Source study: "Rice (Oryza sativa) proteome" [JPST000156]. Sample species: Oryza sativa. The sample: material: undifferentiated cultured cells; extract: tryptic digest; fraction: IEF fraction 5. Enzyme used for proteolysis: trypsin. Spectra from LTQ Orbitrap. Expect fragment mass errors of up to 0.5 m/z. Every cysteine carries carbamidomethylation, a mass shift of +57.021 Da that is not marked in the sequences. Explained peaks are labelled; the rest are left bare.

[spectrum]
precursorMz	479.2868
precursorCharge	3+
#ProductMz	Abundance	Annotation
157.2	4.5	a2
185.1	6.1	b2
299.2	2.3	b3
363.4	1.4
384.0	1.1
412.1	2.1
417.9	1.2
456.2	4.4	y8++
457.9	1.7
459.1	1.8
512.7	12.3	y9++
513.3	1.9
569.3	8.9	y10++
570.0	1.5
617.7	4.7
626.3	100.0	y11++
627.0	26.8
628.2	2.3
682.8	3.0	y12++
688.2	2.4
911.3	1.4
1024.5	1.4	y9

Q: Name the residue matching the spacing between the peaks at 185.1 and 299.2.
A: Delta = 114.1; match: asparagine (N) (residue mass 114.0).

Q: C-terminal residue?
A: K, that is, lysine.

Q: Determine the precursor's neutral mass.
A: Taking the proton mass 1.00728 off the m/z and then multiplying by 3 gives 1434.839 Da.

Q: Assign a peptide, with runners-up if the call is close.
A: ALNILADILQHSK, probability 99%

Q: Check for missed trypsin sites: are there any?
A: No, none.

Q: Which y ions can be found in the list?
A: y8, y9, y10, y11 and y12.

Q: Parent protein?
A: mitochondrial processing peptidase (LOC_Os03g11410, Q10Q21), residues 195 to 207 (not unique: other genes encoding it, 1).

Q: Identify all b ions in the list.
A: b2 and b3.